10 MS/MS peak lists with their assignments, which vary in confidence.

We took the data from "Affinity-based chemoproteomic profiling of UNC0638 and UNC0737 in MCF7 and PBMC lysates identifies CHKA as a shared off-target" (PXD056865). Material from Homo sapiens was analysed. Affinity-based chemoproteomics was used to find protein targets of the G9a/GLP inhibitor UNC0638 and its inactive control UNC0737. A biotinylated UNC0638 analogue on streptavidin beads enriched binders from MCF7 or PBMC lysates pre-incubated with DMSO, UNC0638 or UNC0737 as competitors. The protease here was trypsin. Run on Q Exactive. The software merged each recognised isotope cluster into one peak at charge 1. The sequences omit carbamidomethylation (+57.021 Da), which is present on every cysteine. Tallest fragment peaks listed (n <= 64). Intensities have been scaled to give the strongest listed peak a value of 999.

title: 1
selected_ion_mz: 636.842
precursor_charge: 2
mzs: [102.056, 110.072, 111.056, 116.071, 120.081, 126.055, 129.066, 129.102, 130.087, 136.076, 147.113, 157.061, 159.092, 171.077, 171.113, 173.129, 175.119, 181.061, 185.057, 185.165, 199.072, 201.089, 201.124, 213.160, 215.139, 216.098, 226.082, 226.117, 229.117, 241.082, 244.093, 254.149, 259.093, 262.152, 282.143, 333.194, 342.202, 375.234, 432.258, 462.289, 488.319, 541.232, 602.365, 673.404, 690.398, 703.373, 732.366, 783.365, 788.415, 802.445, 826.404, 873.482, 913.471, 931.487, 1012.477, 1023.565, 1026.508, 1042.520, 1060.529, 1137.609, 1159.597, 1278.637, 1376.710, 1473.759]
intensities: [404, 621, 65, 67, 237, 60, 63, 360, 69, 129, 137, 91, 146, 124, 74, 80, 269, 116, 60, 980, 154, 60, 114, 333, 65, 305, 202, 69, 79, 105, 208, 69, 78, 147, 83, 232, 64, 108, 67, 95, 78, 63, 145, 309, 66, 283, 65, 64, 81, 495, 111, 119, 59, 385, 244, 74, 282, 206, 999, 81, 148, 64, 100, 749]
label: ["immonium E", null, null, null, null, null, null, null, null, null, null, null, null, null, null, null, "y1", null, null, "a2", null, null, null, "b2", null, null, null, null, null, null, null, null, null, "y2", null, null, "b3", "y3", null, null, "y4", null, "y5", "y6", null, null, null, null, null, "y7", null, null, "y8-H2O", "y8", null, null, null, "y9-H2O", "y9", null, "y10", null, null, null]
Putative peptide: LVEEEANLLSR
Posterior probability: 99%
Modified residues: none
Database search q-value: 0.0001
Taxon: Homo sapiens

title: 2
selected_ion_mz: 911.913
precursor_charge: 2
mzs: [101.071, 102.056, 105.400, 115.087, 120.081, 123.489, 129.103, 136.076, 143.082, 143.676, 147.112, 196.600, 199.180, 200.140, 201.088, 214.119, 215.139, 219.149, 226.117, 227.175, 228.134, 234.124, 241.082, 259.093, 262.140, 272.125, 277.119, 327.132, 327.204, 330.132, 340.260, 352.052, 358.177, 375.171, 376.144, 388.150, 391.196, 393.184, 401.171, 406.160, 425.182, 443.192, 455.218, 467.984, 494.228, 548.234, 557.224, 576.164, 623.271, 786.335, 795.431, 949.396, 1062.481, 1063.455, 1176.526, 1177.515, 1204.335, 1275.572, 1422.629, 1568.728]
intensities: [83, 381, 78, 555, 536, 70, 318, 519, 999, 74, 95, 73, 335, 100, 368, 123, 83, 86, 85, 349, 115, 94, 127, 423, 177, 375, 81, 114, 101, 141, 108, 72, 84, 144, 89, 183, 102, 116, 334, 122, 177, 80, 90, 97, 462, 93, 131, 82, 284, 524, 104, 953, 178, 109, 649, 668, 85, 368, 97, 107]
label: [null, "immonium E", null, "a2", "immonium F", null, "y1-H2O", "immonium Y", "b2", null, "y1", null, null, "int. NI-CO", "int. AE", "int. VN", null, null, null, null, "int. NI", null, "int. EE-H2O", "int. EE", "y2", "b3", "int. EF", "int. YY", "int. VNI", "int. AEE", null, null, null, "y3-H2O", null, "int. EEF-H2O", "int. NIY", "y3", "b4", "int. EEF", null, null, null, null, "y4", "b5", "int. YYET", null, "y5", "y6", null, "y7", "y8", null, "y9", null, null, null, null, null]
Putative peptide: AAEEFVNIYYETMDK
Posterior probability: 99%
Modified residues: none
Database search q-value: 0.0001
Taxon: Homo sapiens

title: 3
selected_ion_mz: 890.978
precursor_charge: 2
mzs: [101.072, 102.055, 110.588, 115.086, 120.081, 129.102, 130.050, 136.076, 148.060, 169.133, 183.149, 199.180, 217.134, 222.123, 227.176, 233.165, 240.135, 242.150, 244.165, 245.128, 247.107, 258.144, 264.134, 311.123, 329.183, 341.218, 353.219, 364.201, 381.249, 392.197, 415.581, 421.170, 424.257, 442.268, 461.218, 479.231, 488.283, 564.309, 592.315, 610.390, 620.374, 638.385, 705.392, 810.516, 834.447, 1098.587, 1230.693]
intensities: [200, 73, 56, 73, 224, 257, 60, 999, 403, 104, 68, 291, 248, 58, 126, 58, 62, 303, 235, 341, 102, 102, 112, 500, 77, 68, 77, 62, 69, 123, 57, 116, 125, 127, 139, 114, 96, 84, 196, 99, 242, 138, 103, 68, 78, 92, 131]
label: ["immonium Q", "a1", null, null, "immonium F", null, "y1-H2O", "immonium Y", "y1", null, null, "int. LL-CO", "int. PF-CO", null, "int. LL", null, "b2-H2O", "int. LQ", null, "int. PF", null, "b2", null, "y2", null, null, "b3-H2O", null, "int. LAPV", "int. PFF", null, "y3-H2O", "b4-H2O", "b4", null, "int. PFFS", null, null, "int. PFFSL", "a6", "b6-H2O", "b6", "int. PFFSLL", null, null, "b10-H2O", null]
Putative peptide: EKLAPVPFFSLLQYE
Posterior probability: 90%
Modified residues: none
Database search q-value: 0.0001
Taxon: Homo sapiens

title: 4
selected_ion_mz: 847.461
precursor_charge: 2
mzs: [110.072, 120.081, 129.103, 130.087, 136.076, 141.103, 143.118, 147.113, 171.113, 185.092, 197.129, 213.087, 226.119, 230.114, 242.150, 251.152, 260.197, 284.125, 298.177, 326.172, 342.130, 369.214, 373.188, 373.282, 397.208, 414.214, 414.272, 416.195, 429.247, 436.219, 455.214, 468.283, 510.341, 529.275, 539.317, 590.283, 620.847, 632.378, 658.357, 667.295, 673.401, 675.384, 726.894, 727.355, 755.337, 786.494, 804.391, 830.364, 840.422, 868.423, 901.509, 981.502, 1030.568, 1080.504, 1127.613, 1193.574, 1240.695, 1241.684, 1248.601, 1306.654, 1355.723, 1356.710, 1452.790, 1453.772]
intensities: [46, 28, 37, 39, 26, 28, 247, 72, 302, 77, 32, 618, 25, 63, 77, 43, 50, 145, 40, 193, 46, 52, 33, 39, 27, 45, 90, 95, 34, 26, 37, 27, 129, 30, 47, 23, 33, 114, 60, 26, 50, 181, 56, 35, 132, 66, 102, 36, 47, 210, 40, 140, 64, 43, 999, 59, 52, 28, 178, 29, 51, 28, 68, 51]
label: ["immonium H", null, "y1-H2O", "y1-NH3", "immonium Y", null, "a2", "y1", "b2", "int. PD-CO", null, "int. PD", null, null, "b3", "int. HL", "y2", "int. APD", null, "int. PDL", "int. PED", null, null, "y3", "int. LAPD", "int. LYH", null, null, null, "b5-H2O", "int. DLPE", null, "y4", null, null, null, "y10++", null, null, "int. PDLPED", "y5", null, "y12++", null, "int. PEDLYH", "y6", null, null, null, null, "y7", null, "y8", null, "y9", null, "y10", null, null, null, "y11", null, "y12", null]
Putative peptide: GLAPDLPEDLYHLIK
Posterior probability: 99%
Modified residues: none
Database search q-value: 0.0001
Taxon: Homo sapiens

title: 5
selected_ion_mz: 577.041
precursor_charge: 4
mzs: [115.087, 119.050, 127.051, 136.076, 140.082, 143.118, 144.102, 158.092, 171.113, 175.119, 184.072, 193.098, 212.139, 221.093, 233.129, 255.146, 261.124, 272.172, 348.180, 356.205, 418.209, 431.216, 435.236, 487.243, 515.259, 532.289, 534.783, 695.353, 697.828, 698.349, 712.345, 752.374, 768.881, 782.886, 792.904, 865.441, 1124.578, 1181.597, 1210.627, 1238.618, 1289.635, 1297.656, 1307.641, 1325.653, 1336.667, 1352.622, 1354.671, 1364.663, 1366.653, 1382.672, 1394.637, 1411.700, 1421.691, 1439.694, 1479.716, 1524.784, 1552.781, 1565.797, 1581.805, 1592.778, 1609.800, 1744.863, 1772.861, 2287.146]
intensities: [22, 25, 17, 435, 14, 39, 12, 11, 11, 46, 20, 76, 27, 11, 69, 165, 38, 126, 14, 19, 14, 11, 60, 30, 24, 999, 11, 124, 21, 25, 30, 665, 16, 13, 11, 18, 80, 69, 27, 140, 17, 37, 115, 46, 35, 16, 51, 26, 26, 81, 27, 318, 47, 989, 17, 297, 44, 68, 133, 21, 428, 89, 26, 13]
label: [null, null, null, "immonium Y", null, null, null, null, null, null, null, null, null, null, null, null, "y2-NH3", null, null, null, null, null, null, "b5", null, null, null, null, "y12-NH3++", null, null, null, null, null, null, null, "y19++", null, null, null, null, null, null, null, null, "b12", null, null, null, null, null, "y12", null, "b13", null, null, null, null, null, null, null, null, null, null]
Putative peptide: GETKAFYPEEISSM[Oxidation]VLTKMK
Posterior probability: 70%
Close rivals: GETKAFYPEEISSMVLTKM[Oxidation]K (10%); something else (20%)
The doubt is over which residue is modified.

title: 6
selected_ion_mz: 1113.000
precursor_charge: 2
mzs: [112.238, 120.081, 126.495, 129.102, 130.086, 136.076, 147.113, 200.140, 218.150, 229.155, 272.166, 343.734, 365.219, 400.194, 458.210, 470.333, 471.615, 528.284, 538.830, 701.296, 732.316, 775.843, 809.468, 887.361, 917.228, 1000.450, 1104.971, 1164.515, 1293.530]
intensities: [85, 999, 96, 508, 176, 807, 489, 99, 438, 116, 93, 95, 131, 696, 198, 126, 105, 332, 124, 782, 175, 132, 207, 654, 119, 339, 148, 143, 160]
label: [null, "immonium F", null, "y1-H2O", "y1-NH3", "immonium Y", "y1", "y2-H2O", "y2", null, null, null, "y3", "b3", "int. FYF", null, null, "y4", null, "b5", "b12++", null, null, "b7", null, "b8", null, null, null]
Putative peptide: RQDWDGELYENGSFYFAK
Posterior probability: 99%
Modified residues: none
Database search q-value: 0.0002
Taxon: Homo sapiens

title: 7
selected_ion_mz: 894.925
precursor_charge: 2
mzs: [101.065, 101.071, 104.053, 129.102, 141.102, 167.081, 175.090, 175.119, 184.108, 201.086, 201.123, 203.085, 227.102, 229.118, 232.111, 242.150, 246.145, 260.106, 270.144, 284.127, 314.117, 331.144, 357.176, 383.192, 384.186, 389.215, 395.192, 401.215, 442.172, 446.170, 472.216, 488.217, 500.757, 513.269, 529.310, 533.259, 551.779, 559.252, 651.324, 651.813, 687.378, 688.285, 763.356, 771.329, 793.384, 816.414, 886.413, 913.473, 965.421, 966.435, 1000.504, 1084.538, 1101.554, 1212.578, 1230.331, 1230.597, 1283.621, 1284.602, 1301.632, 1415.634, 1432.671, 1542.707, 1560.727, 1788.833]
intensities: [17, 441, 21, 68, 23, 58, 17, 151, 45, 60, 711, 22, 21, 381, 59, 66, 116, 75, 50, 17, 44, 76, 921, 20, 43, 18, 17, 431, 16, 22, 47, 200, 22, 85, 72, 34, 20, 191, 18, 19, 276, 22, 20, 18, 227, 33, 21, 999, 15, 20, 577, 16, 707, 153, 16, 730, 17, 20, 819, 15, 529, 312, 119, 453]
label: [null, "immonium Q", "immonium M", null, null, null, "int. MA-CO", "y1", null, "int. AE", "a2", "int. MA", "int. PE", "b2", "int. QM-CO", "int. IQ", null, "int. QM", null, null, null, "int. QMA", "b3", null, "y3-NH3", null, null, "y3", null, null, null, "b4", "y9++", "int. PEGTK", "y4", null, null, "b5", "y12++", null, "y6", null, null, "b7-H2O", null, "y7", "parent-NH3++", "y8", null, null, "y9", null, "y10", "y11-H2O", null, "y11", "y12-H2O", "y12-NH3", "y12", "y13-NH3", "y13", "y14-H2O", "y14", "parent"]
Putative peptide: DIQMAETSPEGTKPER
Posterior probability: 99%
Modified residues: none
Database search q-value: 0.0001
Taxon: Homo sapiens

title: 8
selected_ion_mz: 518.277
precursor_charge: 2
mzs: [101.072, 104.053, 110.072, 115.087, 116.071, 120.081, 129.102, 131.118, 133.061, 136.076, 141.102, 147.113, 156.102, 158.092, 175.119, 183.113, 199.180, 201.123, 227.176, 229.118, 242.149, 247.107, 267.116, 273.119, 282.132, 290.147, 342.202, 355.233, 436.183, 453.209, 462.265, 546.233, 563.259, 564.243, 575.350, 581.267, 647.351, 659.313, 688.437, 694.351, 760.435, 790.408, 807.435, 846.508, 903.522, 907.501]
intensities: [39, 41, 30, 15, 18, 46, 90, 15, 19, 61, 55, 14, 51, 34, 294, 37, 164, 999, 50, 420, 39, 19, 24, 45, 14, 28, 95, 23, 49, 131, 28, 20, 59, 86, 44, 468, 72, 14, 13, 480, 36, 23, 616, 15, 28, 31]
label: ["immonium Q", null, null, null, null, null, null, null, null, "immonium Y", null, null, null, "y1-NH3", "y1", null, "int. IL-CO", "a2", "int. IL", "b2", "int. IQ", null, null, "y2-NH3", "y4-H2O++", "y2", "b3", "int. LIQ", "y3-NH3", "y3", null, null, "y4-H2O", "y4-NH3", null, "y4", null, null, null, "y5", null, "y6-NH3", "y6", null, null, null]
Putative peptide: DILIQYDR
Posterior probability: 99%
Modified residues: none
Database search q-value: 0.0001
Taxon: Homo sapiens

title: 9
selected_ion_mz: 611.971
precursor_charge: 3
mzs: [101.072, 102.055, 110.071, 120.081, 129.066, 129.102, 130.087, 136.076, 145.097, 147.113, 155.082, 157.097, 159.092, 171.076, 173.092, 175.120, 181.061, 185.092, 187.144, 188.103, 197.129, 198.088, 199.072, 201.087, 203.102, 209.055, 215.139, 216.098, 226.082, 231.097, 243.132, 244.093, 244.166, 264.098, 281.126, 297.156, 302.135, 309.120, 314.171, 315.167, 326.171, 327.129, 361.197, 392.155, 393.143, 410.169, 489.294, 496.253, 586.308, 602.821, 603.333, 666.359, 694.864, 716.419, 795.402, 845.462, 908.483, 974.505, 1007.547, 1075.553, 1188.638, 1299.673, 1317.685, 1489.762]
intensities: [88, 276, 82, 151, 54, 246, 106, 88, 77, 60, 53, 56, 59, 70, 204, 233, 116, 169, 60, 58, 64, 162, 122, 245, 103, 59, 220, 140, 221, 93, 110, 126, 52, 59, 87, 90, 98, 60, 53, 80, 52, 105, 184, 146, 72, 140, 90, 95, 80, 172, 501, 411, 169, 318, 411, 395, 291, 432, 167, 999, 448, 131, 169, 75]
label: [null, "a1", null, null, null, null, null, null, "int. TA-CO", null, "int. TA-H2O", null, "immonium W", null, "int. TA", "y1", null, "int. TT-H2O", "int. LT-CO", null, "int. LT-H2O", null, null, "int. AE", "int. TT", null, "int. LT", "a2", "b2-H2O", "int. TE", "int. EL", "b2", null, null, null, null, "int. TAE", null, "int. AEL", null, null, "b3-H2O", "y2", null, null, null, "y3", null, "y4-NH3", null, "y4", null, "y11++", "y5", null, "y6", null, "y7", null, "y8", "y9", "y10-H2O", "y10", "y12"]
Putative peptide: ENTTAELTEEINKWR
Posterior probability: 99%
Modified residues: none
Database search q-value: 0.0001
Taxon: Homo sapiens

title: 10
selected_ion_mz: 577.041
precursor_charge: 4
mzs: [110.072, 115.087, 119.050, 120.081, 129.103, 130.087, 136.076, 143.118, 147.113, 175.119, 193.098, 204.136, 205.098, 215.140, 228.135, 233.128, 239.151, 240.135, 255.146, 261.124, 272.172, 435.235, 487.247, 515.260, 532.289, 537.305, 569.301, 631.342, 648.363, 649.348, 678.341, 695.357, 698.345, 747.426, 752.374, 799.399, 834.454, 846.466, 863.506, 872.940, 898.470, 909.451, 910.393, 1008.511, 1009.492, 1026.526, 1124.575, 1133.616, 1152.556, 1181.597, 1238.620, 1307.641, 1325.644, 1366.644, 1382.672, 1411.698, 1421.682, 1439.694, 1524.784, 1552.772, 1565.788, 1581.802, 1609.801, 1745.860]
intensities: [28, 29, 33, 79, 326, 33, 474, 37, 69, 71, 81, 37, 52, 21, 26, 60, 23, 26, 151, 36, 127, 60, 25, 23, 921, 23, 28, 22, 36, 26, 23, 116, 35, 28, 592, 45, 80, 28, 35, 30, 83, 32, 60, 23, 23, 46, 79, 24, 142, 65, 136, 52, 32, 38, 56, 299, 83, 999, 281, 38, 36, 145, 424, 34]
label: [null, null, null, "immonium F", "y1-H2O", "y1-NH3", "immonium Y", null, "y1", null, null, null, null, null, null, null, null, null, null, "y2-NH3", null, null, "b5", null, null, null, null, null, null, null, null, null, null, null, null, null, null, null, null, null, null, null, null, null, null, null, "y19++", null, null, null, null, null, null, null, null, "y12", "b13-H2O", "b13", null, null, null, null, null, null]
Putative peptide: GETKAFYPEEISSM[Oxidation]VLTKMK
Posterior probability: 70%
Close rivals: GETKAFYPEEISSMVLTKM[Oxidation]K (10%); something else (20%)
The doubt is over which residue is modified.
Taxon: Homo sapiens